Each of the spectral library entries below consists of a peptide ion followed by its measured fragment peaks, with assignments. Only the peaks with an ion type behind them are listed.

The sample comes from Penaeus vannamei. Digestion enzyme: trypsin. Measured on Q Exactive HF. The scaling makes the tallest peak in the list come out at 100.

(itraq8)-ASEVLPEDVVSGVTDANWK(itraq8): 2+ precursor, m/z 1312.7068
159.0915 6 imm. W
342.1303 5 internal-PED
376.2472 41 b1
441.1984 5 internal-PEDV
445.2695 5 b2-H2O
451.3156 35 y1
463.2801 13 b2
564.3252 7 a3
574.3151 8 b3-H2O
592.3231 65 b3
637.3978 17 y2
663.3978 14 a4
691.3913 89 b4
751.4406 10 y3
776.4811 10 a5
804.4760 100 b5
822.4775 23 y4
937.5089 7 y5
1030.5746 4 b7
1038.5510 10 y6
1145.6017 16 b8
1194.6387 7 y8
1244.6631 9 b9
1281.6755 12 y9
1343.7427 8 b10
1380.7330 6 y10
1479.8184 6 y11
1586.8358 4 b13
1802.9408 4 b15
1803.9038 6 y14-NH3
1820.9371 23 y14
1934.0204 5 y15
Confidence: 0.99

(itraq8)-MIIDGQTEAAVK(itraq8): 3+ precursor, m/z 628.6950
101.0714 8 imm. Q
102.0552 14 imm. E
104.0531 7 imm. M
436.2516 15 b1
451.3143 100 y1
549.3363 21 b2
550.3894 19 y2
621.4246 9 y3
662.4148 9 b3
777.4442 11 b4
962.5296 8 b6
Confidence: 0.99